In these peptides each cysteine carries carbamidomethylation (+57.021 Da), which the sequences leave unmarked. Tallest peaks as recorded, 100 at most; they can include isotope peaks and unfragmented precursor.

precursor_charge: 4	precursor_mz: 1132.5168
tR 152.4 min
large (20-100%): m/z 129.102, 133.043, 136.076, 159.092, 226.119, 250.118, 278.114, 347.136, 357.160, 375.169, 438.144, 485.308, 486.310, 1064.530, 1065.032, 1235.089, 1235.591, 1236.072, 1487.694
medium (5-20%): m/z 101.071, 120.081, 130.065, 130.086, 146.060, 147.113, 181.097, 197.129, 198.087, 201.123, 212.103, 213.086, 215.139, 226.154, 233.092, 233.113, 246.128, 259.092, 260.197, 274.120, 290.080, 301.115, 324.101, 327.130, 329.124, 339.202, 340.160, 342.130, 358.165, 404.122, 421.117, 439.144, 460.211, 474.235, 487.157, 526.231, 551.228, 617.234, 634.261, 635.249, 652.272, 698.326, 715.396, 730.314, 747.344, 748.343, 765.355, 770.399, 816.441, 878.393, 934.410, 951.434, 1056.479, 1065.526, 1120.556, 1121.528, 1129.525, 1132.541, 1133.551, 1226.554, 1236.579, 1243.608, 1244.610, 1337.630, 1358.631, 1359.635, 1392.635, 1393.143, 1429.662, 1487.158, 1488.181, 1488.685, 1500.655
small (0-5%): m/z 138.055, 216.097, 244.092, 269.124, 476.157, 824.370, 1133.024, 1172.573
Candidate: NYCLTLWCENTVGDQGFPDEPKESEKADANNQTTEPQLK
Reliability: strong, 90%
Mods: only the fixed ones
Mass error: +2.3 ppm
From protein: Neutrophil cytosol factor 2 (NCF2, P19878)
Position in protein: 419-457
Residues whose order the peaks leave open: N1-Y2, C8-V12, G13-F17, P18-E20, P21-K26, N30-Q32, T34-E35, P36-Q37
Peaks accounted for:
101.071 imm Q
120.081 imm F
129.102 y1-H2O
130.086 y1-NH3
133.043 imm C(cam)
136.076 imm Y
147.113 y1
159.092 imm W
197.129 int. LT-H2O
198.087 int. NT-H2O
201.123 int. TV
213.086 int. PD
215.139 int. LT
216.097 int. NT
226.119 int. PQ
226.154 int. PK
244.092 int. EN
246.128 int. CL-CO
250.118 a2
260.197 y2
274.120 int. CL
278.114 b2
290.080 int. CE
301.115 int. GDQ
324.101 int. YC
339.202 int. PQL
342.130 int. PDE
357.160 int. CLT-H2O
358.165 int. CLT-H2O+i
375.169 int. CLT
404.122 int. CEN
421.117 b3-NH3
438.144 b3
439.144 b3+i
476.157 int. WCE
485.308 y4
486.310 y4+i
551.228 b4
634.261 b5-H2O
635.249 b5-NH3
652.272 b5
715.396 y6
747.344 b6-H2O
748.343 b6-H2O+i
765.355 b6
770.399 y14-H2O(2+)
816.441 y7
934.410 b7-NH3
951.434 b7
1064.530 y19(2+)
1065.032 y19(2+)+i
1065.526 y19(2+)+2i
1120.556 y20-NH3(2+)
1172.573 y10
1226.554 y22-NH3(2+)
1235.089 y22(2+)
1235.591 y22(2+)+i
1243.608 y11
1244.610 y11+i
1358.631 y12
1359.635 y12+i
1392.635 y25-NH3(2+)
1393.143 y25-NH3(2+)+i
1429.662 y13
1487.158 y27(2+)

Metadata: The sample under study is from Homo sapiens. Experimental condition: material: peripheral blood mononuclear cells; treatment: inflammatory stimulation plus dexamethasone; extract: cytoplasmic proteins. Protease: trypsin. Fragmentation was carried out by HCD.